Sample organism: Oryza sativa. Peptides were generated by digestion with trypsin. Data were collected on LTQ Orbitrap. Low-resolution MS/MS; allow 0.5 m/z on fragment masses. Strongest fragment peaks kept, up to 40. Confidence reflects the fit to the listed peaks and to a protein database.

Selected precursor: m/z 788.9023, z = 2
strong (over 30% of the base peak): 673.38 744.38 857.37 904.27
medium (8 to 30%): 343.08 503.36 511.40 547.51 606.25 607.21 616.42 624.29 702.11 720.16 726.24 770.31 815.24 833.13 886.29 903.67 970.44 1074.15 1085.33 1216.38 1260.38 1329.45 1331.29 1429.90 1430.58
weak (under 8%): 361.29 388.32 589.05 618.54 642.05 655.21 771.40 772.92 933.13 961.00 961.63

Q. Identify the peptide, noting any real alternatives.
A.
  C(cam)SIMDIIAGLDAAVK | 99%

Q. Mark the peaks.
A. 343.08 b3-H2O; 361.29 b3; 388.32 y4; 503.36 y5; 589.05 b5-H2O; 607.21 b5; 616.42 y6; 655.21 y7-H2O; 673.38 y7; 702.11 b6-H2O; 720.16 b6; 726.24 y8-H2O; 744.38 y8; 815.24 b7-H2O; 833.13 b7; 857.37 y9; 886.29 b8-H2O; 904.27 b8; 970.44 y10; 1074.15 b10; 1085.33 y11; 1216.38 y12; 1260.38 b12; 1329.45 y13; 1331.29 b13; 1430.58 b14